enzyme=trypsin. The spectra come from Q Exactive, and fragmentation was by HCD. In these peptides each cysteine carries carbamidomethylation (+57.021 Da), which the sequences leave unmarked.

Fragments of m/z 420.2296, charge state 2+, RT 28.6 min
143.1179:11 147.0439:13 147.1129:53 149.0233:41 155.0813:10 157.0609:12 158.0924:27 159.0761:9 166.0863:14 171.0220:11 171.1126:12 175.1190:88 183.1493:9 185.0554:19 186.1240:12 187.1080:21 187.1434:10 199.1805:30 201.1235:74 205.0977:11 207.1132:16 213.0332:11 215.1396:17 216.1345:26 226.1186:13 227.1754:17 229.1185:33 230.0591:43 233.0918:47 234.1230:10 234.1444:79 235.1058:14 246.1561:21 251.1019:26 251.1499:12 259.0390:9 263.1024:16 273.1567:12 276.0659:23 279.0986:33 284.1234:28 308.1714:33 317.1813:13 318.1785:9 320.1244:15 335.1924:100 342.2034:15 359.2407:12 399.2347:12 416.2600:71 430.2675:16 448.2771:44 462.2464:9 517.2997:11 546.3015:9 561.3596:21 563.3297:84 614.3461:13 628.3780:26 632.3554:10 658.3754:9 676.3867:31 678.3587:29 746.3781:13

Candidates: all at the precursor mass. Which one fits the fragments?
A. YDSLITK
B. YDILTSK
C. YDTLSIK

Option B. Series b and y, matched ions: 4 for A, 7 for B and 4 for C.

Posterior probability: 99%
Fragment ions: 147.1129 is y1, 216.1345 is y2-H2O, 234.1444 is y2, 251.1019 is a2, 279.0986 is b2, 317.1813 is y3-H2O, 335.1924 is y3, 342.2034 is int(DIL), 430.2675 is y4-H2O, 448.2771 is y4, 561.3596 is y5, 658.3754 is y6-H2O, 676.3867 is y6